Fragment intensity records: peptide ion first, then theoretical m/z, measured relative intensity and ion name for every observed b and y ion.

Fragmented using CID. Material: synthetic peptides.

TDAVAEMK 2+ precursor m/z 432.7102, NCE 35
147.11 = 21 <y1>
217.08 = 499 <b2>
278.15 = 131 <y2>
288.12 = 228 <b3>
289.15 = 29 <y5(2+)>
324.67 = 13 <y6(2+)>
382.19 = 10 <y7(2+)>
387.19 = 205 <b4>
407.20 = 74 <y3>
458.22 = 33 <b5>
478.23 = 659 <y4>
577.30 = 306 <y5>
587.27 = 53 <b6>
648.34 = 1000 <y6>
718.31 = 26 <b7>
763.37 = 59 <y7>

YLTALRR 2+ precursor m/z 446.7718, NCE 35
175.12 = 870 <y1>
258.17 = 117 <y4(2+)>
277.15 = 513 <b2>
308.70 = 689 <y5(2+)>
331.22 = 109 <y2>
365.24 = 441 <y6(2+)>
378.20 = 195 <b3>
449.24 = 19 <b4>
515.34 = 268 <y4>
562.32 = 48 <b5>
616.39 = 957 <y5>
718.42 = 1000 <b6>
729.47 = 74 <y6>

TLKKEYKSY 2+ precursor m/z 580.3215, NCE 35
182.08 = 37 <y1>
215.14 = 61 <b2>
236.17 = 1 <b4(2+)>
269.11 = 206 <y2>
280.64 = 1 <y4(2+)>
343.23 = 30 <b3>
345.16 = 1 <y5(2+)>
397.21 = 69 <y3>
409.21 = 11 <y6(2+)>
446.27 = 1000 <b7(2+)>
473.26 = 603 <y7(2+)>
489.78 = 530 <b8(2+)>
529.80 = 95 <y8(2+)>
560.27 = 154 <y4>
600.37 = 167 <b5>
689.31 = 142 <y5>
763.43 = 140 <b6>
817.41 = 433 <y6>
891.53 = 281 <b7>
945.50 = 255 <y7>
978.56 = 24 <b8>
1058.59 = 5 <y8>

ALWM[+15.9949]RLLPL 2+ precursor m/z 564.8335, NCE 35
185.13 = 2 <b2>
229.15 = 613 <y2>
306.22 = 5 <y5(2+)>
342.24 = 24 <y3>
371.21 = 3 <b3>
394.22 = 4 <b6(2+)>
450.76 = 74 <b7(2+)>
455.32 = 8 <y4>
472.77 = 46 <y7(2+)>
499.29 = 147 <b8(2+)>
518.24 = 13 <b4>
529.32 = 16 <y8(2+)>
611.42 = 9 <y5>
674.34 = 7 <b5>
758.46 = 7 <y6>
787.43 = 32 <b6>
900.51 = 1000 <b7>
944.54 = 5 <y7>
997.57 = 16 <b8>

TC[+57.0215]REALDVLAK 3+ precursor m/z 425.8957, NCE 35
147.11 = 51 <y1>
166.12 = 2 <y3(2+)>
209.60 = 12 <b3(2+)>
215.65 = 43 <y4(2+)>
218.15 = 103 <y2>
262.09 = 44 <b2>
273.17 = 54 <y5(2+)>
274.12 = 50 <b4(2+)>
309.64 = 259 <b5(2+)>
329.71 = 165 <y6(2+)>
331.23 = 294 <y3>
365.23 = 20 <y7(2+)>
366.18 = 207 <b6(2+)>
418.19 = 44 <b3>
430.30 = 114 <y4>
473.23 = 111 <b8(2+)>
507.80 = 522 <y9(2+)>
529.77 = 78 <b9(2+)>
545.33 = 1000 <y5>
547.23 = 114 <b4>
565.29 = 44 <b10(2+)>
587.82 = 515 <y10(2+)>
618.27 = 275 <b5>
658.41 = 345 <y6>
729.45 = 47 <y7>
731.35 = 68 <b6>
846.38 = 49 <b7>
858.49 = 7 <y8>
945.45 = 27 <b8>
1014.59 = 1 <y9>
1058.53 = 1 <b9>

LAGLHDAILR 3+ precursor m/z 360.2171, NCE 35
175.12 = 5 <y1>
185.13 = 79 <b2>
201.15 = 2 <y3(2+)>
242.15 = 2 <b3>
288.20 = 9 <y2>
294.18 = 3 <y5(2+)>
304.16 = 12 <b6(2+)>
339.68 = 2 <b7(2+)>
355.23 = 1 <b4>
396.22 = 1 <b8(2+)>
401.29 = 10 <y3>
419.25 = 10 <y7(2+)>
447.76 = 1000 <y8(2+)>
452.77 = 1 <b9(2+)>
472.32 = 13 <y4>
483.28 = 582 <y9(2+)>
492.29 = 2 <b5>
587.35 = 18 <y5>
607.32 = 2 <b6>
678.36 = 1 <b7>
724.41 = 2 <y6>
791.44 = 1 <b8>

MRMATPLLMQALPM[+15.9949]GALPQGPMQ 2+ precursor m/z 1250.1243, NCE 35
375.17 = 15 <y3>
419.19 = 5 <b3>
432.19 = 58 <y4>
490.23 = 13 <b4>
560.25 = 7 <y5>
591.27 = 52 <b5>
657.30 = 622 <y6>
688.33 = 1 <b6>
770.39 = 97 <y7>
801.41 = 39 <b14(2+)>
801.41 = 39 <b7>
829.92 = 1 <b15(2+)>
841.42 = 5 <y8>
865.43 = 3 <b16(2+)>
898.45 = 27 <y9>
914.50 = 99 <b8>
970.50 = 4 <b18(2+)>
1034.53 = 23 <b19(2+)>
1045.48 = 134 <y10>
1045.54 = 134 <b9>
1111.57 = 9 <b21(2+)>
1142.53 = 864 <y11>
1173.59 = 112 <b10>
1177.09 = 111 <b22(2+)>
1184.60 = 2 <y22(2+)>
1244.63 = 1 <b11>
1255.62 = 4 <y12>
1326.65 = 40 <y13>
1357.72 = 1000 <b12>
1454.71 = 56 <y14>
1454.77 = 56 <b13>
1585.75 = 39 <y15>
1601.80 = 37 <b14>
1658.82 = 12 <b15>
1698.84 = 18 <y16>
1729.86 = 87 <b16>
1811.92 = 2 <y17>
1842.95 = 502 <b17>
1908.97 = 52 <y18>
1940.00 = 2 <b18>

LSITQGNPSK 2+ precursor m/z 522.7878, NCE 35
147.11 = 1 <y1>
201.12 = 147 <b2>
234.14 = 31 <y2>
251.63 = 9 <y5(2+)>
314.21 = 46 <b3>
315.66 = 11 <y6(2+)>
331.20 = 406 <y3>
366.19 = 35 <y7(2+)>
415.26 = 157 <b4>
422.73 = 445 <y8(2+)>
445.24 = 131 <y4>
466.25 = 50 <y9(2+)>
502.26 = 541 <y5>
543.31 = 116 <b5>
600.34 = 46 <b6>
630.32 = 418 <y6>
714.38 = 202 <b7>
731.37 = 1000 <y7>
811.43 = 12 <b8>
844.45 = 470 <y8>
898.46 = 53 <b9>
931.48 = 126 <y9>

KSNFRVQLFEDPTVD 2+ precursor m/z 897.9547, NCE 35
330.18 = 2 <b3>
334.16 = 9 <y3>
431.21 = 340 <y4>
477.25 = 6 <b4>
487.28 = 7 <b8(2+)>
546.24 = 44 <y5>
560.82 = 14 <b9(2+)>
625.34 = 36 <b10(2+)>
633.35 = 40 <b5>
659.84 = 18 <y11(2+)>
675.28 = 28 <y6>
682.85 = 153 <b11(2+)>
731.38 = 25 <b12(2+)>
732.42 = 81 <b6>
733.37 = 41 <y12(2+)>
781.90 = 99 <b13(2+)>
790.39 = 28 <y13(2+)>
822.35 = 310 <y7>
831.44 = 875 <b14(2+)>
860.47 = 97 <b7>
935.44 = 27 <y8>
973.56 = 146 <b8>
1063.49 = 17 <y9>
1120.63 = 108 <b9>
1162.56 = 9 <y10>
1249.67 = 192 <b10>
1318.66 = 13 <y11>
1364.70 = 1000 <b11>
1461.75 = 1 <b12>
1465.73 = 9 <y12>
1562.80 = 5 <b13>
1579.78 = 15 <y13>
1666.81 = 28 <y14>